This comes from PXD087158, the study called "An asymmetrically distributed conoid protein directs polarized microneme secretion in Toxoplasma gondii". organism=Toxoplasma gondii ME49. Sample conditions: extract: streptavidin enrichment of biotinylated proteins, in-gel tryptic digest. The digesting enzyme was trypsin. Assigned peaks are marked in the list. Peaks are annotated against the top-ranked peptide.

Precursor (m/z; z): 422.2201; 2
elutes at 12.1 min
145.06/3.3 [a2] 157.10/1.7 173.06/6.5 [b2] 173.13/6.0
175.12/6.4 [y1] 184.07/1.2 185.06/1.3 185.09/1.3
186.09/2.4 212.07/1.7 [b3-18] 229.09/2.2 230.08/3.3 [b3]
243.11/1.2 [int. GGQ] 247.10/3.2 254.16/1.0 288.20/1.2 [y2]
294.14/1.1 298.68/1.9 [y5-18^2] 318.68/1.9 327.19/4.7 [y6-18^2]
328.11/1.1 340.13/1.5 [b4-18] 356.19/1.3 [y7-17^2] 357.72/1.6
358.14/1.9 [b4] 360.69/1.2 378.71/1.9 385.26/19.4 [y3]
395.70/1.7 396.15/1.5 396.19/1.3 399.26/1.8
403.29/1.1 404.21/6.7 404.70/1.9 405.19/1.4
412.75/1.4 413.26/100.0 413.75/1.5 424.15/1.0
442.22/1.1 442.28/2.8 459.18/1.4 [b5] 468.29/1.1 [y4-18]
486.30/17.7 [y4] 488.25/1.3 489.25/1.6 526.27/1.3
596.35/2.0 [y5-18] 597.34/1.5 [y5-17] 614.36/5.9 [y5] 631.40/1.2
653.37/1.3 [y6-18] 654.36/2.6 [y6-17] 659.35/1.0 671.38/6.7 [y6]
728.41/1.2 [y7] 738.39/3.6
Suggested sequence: DGGQTPLR
Match probability: 0.99
Next best: none
PTMs: none | Elemental formula: C34H58N12O13 | Monoisotopic mass: 842.4246 Da | Precursor mass error: +1.2 ppm | Share of listed intensity explained: 37% | Bond coverage: 7 of 7